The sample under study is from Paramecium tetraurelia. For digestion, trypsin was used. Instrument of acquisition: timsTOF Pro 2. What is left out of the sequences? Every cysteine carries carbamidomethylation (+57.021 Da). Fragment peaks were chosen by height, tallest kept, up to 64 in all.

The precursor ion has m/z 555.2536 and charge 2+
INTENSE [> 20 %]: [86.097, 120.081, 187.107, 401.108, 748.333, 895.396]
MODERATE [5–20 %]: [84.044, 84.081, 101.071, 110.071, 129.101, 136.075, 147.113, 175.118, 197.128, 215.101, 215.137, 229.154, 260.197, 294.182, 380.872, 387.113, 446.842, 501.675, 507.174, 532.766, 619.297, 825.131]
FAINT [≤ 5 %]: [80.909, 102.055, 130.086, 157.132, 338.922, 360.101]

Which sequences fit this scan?
DVFEDDELK
Chance of being right: 99%

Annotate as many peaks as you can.
y1 147.11
y2 260.20
y5 619.30
y6 748.33
y7 895.40
b2 215.10
y1-H2O 129.10
y1-NH3 130.09
a2 187.11
int EDD 360.10
int FEDD 507.17
immonium E-H2O 84.04
immonium K-NH3 84.08
immonium L/I 86.10
immonium E 102.06
immonium F 120.08

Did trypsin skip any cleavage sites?
The peptide contains none.

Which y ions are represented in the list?
y1, y2, y5, y6 and y7.

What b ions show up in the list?
b2.